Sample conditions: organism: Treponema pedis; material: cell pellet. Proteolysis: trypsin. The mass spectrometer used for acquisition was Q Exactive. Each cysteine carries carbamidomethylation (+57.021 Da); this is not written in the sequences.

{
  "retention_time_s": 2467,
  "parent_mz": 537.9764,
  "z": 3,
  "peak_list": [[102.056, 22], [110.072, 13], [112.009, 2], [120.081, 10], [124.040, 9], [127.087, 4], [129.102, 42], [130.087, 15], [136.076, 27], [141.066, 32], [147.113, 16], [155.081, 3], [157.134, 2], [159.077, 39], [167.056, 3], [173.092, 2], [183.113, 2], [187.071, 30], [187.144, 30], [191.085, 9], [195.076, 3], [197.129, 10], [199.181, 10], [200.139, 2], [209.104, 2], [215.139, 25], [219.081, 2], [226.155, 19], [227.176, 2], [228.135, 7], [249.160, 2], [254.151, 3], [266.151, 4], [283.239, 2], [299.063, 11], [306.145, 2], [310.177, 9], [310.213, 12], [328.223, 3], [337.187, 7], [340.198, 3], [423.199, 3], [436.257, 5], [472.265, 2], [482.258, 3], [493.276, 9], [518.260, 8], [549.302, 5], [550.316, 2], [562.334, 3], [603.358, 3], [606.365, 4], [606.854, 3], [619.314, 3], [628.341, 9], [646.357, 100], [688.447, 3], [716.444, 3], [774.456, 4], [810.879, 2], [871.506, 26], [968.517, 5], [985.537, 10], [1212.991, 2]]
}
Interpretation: GELTLINPKPPAAYK
Confidence in the match: confident, 99%
Other candidates: none
Modifications: none; Calculated mass: 1610.9032 Da; Mass error: +2.6 ppm; Share of listed intensity explained: 74%; Backbone bonds with an ion: 9 of 14; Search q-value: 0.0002; Protein: Pyruvate, phosphate dikinase (ppdK, S6A7V9); Position in protein: 525-539; Measured neutral mass: 1610.907 Da
Annotation: 147.113 is y1, 310.177 is y2, 549.302 is y5, 646.357 is y6, 774.456 is y7, 871.506 is y8, 436.257 is y8(2+), 493.276 is y9(2+), 606.365 is y11(2+), 187.071 is b2, 129.102 is y1-H2O, 130.087 is y1-NH3, 968.517 is y9-NH3, 159.077 is a2, 187.144 is internal LT-CO, 197.129 is internal LT-H2O, 199.181 is internal LI-CO, 200.139 is internal IN-CO, 215.139 is internal LT, 226.155 is internal PK, 227.176 is internal LI, 228.135 is internal IN, 266.151 is internal PPA, 306.145 is internal AAY, 310.213 is internal LTL-H2O, 328.223 is internal LTL, 337.187 is internal PPAA, 340.198 is internal NPK, 562.334 is internal PKPPAA, 102.056 is immonium E, 136.076 is immonium Y